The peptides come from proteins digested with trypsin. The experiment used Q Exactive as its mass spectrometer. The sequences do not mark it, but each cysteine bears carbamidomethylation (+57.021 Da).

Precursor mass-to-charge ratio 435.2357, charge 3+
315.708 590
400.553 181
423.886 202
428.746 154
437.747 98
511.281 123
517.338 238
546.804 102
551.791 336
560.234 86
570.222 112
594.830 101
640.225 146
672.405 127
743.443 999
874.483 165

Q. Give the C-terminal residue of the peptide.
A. K = lysine.

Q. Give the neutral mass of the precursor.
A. 1302.685 Da. Working: subtract the proton mass 1.00728 from the m/z, then multiply by 3.

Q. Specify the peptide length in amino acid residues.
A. Its length is 11 residues.

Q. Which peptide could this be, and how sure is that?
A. NPAFEDIKELK - near certain

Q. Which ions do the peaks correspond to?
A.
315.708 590 y5++
400.553 181 n/a
423.886 202 n/a
428.746 154 y7-H2O++
437.747 98 y7++
511.281 123 y8++
517.338 238 y4
546.804 102 y9++
551.791 336 n/a
560.234 86 internal PAFED
570.222 112 n/a
594.830 101 n/a
640.225 146 n/a
672.405 127 n/a
743.443 999 n/a
874.483 165 y7

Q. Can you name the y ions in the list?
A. y4, y5, y7, y8 and y9.